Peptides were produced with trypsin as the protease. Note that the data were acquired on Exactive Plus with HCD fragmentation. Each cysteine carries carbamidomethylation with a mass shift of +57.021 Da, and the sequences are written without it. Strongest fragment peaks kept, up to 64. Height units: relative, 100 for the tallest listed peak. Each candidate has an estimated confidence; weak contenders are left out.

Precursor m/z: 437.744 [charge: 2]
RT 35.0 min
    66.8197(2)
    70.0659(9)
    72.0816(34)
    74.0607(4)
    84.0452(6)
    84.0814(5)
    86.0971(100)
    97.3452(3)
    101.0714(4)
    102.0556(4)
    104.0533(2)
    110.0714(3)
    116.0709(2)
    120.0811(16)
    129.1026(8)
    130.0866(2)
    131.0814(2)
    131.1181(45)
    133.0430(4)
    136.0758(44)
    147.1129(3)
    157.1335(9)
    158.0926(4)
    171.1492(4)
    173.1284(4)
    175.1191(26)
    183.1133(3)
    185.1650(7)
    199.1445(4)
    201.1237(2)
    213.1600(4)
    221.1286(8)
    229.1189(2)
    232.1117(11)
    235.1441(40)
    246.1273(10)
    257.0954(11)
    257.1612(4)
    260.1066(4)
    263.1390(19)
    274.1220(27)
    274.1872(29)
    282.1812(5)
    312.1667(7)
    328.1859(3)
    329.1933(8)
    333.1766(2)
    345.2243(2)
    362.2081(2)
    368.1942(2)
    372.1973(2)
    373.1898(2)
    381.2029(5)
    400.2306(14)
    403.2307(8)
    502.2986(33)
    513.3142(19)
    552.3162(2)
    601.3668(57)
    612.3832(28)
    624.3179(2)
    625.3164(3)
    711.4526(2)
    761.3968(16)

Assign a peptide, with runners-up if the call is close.
#1 LCVVEVR (0.99)

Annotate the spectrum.
y1 at 175.1191 | y2 at 274.1872 | y3 at 403.2307 | y4 at 502.2986 | y5 at 601.3668 | y6 at 761.3968 | y6(2+) at 381.2029 | b2 at 274.1220 | b3 at 373.1898 | y1-17 at 158.0926 | y2-17 at 257.1612 | y6-18(2+) at 372.1973 | a2 at 246.1273 | VV-28 internal at 171.1492 | VV internal at 199.1445 | VE-28 internal at 201.1237 | VE internal at 229.1189 | CV-28 internal at 232.1117 | CV internal at 260.1066 | VVE internal at 328.1859 | V immonium at 72.0816 | E-18 immonium at 84.0452 | L/I immonium at 86.0971 | E immonium at 102.0556 | C(cam) immonium at 133.0430

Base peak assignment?
Peak at m/z 86.0971, assigned L/I immonium: the immonium ion of leucine or isoleucine.